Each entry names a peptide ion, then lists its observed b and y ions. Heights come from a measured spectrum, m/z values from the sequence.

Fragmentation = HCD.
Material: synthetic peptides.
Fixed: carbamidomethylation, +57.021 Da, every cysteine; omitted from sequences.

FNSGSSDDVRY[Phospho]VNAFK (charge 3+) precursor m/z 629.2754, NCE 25
147.113 2 y1
262.119 22 b2
294.181 2 y2
349.151 3 b3
538.768 17 y8++
596.282 3 y9++
653.795 2 y10++
697.311 11 y11++
740.827 17 y12++
769.338 27 y13++
812.854 100 y14++
869.875 25 y15++

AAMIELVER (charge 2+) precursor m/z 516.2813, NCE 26
143.081 12 b2
175.119 5 y1
274.122 34 b3
304.162 7 y2
379.724 6 y6++
387.206 9 b4
403.230 15 y3
445.244 26 y7++
480.763 2 y8++
516.249 7 b5
516.314 33 y4
629.333 2 b6
645.357 100 y5
758.441 65 y6
889.481 33 y7
960.518 3 y8

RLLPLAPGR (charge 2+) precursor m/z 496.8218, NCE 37
175.119 49 y1
232.140 2 y2
240.668 4 b4++
270.192 7 b2
305.687 14 y6++
329.193 26 y3
362.229 2 y7++
383.277 23 b3
400.230 16 y4
480.329 3 b4
513.314 11 y5
593.413 29 b5
610.367 100 y6
664.450 77 b6
723.451 45 y7
761.503 2 b7
818.525 19 b8
836.535 56 y8

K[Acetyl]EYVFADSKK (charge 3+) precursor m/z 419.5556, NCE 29
147.113 14 y1
181.624 8 y3++
239.137 6 y4++
274.656 11 y5++
275.208 11 y2
300.155 53 b2
348.190 11 y6++
362.240 38 y3
397.724 2 y7++
463.219 100 b3
477.267 59 y4
479.256 2 y8++
548.304 86 y5
562.287 49 b4
695.372 40 y6
709.356 10 b5
794.441 3 y7

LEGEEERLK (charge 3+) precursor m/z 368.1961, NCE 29
147.113 89 y1
243.134 41 b2
260.197 8 y2
273.174 4 y4++
300.155 9 b3
337.695 14 y5++
402.217 11 y6++
416.298 22 y3
429.198 8 b4
430.727 100 y7++
495.249 53 y8++
545.341 29 y4
674.383 61 y5
803.426 11 y6
860.447 13 y7

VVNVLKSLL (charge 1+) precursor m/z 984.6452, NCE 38
199.144 22 b2
245.186 1 y2
313.187 100 b3
412.255 20 b4
460.313 8 y4
525.340 2 b5
573.397 2 y5
740.466 5 b7

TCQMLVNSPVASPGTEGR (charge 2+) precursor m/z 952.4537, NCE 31
175.119 12 y1
232.140 15 y2
262.086 23 b2
390.144 50 b3
521.185 27 b4
616.305 40 y6
634.269 15 b5
703.337 24 y7
733.337 8 b6
774.374 27 y8
970.495 73 y10
1057.527 38 y11
1171.570 100 y12
1270.639 65 y13
1383.723 19 y14
1514.763 17 y15

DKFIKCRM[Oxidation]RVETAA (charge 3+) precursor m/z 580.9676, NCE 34
161.092 19 y2
244.129 41 b2
262.140 2 y3
391.198 26 b3
475.248 2 y8++
504.282 7 b4
555.263 6 y9++
619.311 26 y10++
646.352 9 y6
675.853 44 y11++
740.382 6 b11++
749.387 100 y12++
790.905 4 b12++
793.387 2 y7
813.434 4 y13++
826.424 6 b13++

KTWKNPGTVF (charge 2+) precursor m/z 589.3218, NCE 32
166.086 100 y1
230.150 24 b2
265.155 61 y2
406.724 6 b7++
416.229 24 b3
457.248 57 b8++
506.782 56 b9++
520.277 91 y5
544.324 33 b4
634.320 22 y6
658.367 28 b5
755.420 9 b6
762.414 31 y7
812.441 20 b7
913.489 69 b8
948.494 48 y8
1012.557 31 b9
1049.542 43 y9